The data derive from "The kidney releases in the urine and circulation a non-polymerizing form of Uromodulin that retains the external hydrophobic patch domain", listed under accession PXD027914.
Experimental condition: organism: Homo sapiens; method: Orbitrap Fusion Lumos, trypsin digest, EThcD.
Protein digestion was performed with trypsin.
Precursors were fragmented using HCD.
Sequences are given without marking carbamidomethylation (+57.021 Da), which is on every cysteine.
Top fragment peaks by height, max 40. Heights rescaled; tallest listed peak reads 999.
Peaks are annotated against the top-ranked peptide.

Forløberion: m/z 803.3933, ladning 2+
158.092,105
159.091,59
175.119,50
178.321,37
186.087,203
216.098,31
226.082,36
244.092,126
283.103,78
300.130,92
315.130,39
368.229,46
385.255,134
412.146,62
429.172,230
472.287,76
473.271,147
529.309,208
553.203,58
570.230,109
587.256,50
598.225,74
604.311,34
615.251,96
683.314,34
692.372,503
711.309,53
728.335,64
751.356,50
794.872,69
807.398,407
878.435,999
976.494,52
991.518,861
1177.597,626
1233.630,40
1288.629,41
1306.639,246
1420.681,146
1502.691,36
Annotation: y1 at 175.12, y3 at 385.26, y4 at 472.29, y5 at 529.31, y6 at 692.37, y7 at 807.40, y8 at 878.44, y9 at 991.52, y10 at 1177.60, y11 at 1306.64, y12 at 1420.68, b2 at 186.09, b3 at 300.13, b4 at 429.17, b5 at 615.25, b6 at 728.34, y3-NH3 at 368.23, y11-H2O at 1288.63, b3-NH3 at 283.10, b4-NH3 at 412.15, b5-NH3 at 598.23, b6-NH3 at 711.31, a2 at 158.09, a5 at 587.26, p-NH3²⁺ at 794.87, int. NE-CO at 216.10, int. NE-H2O at 226.08, int. NE at 244.09, int. ANE at 315.13, W immonium at 159.09
Matches:
1. NANEWLADYGSPLR, 90%
Modified residues: none
Molecular formula: C71H104N20O23
Calculated mass: 1604.7583 Da
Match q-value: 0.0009